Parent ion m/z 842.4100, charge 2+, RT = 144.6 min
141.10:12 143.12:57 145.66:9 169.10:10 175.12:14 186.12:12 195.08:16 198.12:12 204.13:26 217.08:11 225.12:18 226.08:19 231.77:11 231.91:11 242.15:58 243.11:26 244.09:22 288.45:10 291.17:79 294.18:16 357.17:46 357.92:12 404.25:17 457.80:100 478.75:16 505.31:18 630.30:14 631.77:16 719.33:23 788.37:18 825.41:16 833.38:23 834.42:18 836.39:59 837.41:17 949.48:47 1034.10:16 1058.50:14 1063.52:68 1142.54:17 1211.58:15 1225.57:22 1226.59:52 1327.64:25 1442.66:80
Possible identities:
* LQDTYNLDTDTISKG - 99%
Theoretical neutral mass: 1682.7999 Da
Source protein: Prolyl 4-hydroxylase subunit alpha-1 (P4HA1, P13674)
Position in protein: 137-151
Species: Homo sapiens
Precursor neutral mass: 1682.805 Da
What each peak is:
204.13 y2
291.17 y3
404.25 y4
836.39 y8
949.48 y9
1063.52 y10
1226.59 y11
1327.64 y12
1442.66 y13
242.15 b2
357.17 b3
186.12 y2-H2O
225.12 b2-NH3
217.08 internal DT
244.09 internal QD

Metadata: The sample is from Homo sapiens. Recorded for this sample: strain: U2OS; material: whole cell lysate; method: SILAC (light vs heavy arginine), Q Exactive Top10 DDA. How were the ions fragmented? By HCD.